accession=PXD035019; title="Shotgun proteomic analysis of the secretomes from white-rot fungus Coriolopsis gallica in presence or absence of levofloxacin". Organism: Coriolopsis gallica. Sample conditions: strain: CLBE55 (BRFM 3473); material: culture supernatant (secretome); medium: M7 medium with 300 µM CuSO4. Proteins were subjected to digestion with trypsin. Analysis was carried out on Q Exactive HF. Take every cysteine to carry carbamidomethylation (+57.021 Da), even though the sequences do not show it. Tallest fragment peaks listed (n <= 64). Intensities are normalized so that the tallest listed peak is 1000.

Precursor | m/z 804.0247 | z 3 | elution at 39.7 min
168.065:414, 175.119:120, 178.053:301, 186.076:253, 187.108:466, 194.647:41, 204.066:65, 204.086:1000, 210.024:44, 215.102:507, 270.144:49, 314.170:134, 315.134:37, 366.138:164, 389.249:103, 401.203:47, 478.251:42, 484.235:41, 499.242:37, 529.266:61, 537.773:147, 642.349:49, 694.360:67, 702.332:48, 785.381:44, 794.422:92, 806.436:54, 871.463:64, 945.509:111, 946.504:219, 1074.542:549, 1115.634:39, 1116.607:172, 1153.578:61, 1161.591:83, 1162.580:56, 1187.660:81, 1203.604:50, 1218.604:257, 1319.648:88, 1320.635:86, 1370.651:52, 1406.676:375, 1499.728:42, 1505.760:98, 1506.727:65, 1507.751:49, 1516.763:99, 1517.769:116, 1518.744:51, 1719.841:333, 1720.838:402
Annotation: 175.119: y1 +R, 389.249: y3 +TI, 871.463: y8, 1203.604: y12, 215.102: b2 +DV, 314.170: b3 +V, 401.203: b4 +S, 484.235: b5-18, 187.108: a2, 168.065: oxonium HexNAc-2H2O, 186.076: oxonium HexNAc-H2O, 204.086: oxonium HexNAc, 366.138: oxonium HexHexNAc, 1516.763: Y0, 1719.841: Y1, 1517.769: Y0+i, 1720.838: Y1+i
Leading candidate: DVVSTGSPGDNVTIR with an N-glycan of about 892 Da, composition not settled, taking the precursor as the M+1 isotope peak
Certainty: 0.90
Neutral mass: 2409.052 Da